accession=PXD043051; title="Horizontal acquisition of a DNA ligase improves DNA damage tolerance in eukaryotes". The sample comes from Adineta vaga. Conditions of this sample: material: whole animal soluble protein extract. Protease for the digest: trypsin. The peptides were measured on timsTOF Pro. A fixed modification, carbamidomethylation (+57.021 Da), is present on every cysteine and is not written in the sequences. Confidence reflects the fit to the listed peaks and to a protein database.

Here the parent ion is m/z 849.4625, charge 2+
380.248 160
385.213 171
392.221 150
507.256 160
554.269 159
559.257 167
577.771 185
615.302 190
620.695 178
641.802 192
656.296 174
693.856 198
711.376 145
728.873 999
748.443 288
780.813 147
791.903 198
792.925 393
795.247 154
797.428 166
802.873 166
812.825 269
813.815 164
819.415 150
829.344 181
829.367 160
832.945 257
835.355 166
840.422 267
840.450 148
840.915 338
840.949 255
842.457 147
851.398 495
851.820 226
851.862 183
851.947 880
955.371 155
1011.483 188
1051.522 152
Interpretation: LKHEDTNLASSTIIR, uncertain, 60%
Precursor neutral mass: 1696.910 Da
Assigned peaks: 728.87 [y13²⁺] | 792.93 [y14²⁺] | 840.45 [p-H2O²⁺] | 840.95 [p-NH3²⁺]